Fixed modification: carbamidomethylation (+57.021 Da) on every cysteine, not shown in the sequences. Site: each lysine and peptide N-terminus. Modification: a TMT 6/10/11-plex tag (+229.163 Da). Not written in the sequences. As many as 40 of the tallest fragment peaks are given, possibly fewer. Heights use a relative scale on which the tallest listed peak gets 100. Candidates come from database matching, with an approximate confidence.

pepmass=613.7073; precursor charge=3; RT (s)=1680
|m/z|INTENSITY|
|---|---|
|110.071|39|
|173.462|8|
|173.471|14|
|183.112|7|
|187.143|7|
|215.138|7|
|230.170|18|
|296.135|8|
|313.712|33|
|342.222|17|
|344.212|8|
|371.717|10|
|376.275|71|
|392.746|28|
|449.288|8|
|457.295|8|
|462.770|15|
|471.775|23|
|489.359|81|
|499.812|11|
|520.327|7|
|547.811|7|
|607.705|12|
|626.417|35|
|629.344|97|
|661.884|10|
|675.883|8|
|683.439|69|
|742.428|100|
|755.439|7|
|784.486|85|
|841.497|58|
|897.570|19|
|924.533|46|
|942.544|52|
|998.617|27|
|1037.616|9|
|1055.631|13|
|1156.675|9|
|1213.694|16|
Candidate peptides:
* NLGDIVTITGHLK - confident
Calculated monoisotopic mass: 1838.1031 Da
Share of listed intensity explained: 90%
Backbone bonds with an ion: 11 of 12
Observed mass: 1838.100 Da
What each peak is: immonium H 110.071 | TI-28 internal 187.143 | TI internal 215.138 | whole tag 230.170 | TGH internal 296.135 | y3^2+ 313.712 | y4^2+ 342.222 | b1 344.212 | y1 376.275 | y5^2+ 392.746 | y6^2+ 449.288 | b2 457.295 | y2 489.359 | y7^2+ 499.812 | p-18^3+ 607.705 | y3 626.417 | b4 629.344 | b11^2+ 675.883 | y4 683.439 | b5 742.428 | y5 784.486 | b6 841.497 | y6 897.570 | b7-18 924.533 | b7 942.544 | y7 998.617 | b8-18 1037.616 | b8 1055.631 | b9 1156.675 | b10 1213.694

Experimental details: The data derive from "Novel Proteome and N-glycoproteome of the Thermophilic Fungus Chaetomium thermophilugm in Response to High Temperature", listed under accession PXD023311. The sample was taken from Thermochaetoides thermophila. The sample: strain: CGMCC 3.17990; material: mycelium; medium: CCM medium; time: 3 days growth; temperature: 30, 50 and 55 °C mixed in one TMT set; fraction: 3. Digested with trypsin. MS/MS on Q Exactive Plus, fragmentation by HCD.